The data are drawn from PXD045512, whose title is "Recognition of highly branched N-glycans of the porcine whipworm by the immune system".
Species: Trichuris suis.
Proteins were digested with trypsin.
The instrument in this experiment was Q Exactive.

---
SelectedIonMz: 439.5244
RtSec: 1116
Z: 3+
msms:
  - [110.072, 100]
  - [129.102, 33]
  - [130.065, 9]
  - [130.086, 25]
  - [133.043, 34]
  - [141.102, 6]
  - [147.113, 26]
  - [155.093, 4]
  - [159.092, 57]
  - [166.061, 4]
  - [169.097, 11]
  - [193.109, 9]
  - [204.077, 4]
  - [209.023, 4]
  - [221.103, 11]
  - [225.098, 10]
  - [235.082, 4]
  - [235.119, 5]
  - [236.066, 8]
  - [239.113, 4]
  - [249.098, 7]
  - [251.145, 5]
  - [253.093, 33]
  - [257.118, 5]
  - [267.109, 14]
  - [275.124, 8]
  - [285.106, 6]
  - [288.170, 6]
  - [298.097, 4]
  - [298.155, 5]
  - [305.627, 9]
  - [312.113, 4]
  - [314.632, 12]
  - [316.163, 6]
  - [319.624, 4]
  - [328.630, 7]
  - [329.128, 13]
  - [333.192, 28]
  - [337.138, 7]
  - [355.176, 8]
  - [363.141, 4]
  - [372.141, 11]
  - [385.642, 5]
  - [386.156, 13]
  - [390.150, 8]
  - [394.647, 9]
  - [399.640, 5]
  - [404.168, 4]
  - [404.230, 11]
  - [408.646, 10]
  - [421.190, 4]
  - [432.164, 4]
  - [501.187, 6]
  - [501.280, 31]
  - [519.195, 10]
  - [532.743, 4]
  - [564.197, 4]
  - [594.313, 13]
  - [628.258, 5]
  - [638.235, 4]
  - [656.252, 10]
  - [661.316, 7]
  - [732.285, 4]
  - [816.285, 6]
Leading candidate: DHHEHC(cam)PAWK
How sure: firm
PTMs: carbamidomethylation on C6
Theoretical neutral mass: 1315.5516 Da
Mass error: -0.2 ppm
Intensity explained: 79%
Backbone bonds with an ion: 8 of 9
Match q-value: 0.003
Specificity: one end was not made by the enzyme
Ions assigned: imm H (110.072), y1-H2O (129.102), y1-NH3 (130.086), imm C(cam) (133.043), internal PA-CO (141.102), y1 (147.113), imm W (159.092), internal PA (169.097), a2 (225.098), b2-H2O (235.082), internal HE-CO (239.113), internal HE-H2O (249.098), y4(2+) (251.145), b2 (253.093), internal HE (267.109), internal HH (275.124), internal HC(cam) (298.097), y2-NH3 (316.163), b5-H2O(2+) (319.624), b5(2+) (328.630), internal C(cam)PA (329.128), y2 (333.192), internal PAW (355.176), b3-H2O (372.141), internal HHE-H2O (386.156), b3 (390.150), b6-H2O(2+) (399.640), internal HHE (404.168), y3 (404.230), b6(2+) (408.646), b4-H2O (501.187), y4 (501.280), b4 (519.195), y8(2+) (532.743), internal HEHC(cam) (564.197), a5 (628.258), b5 (656.252), y5 (661.316), b6 (816.285)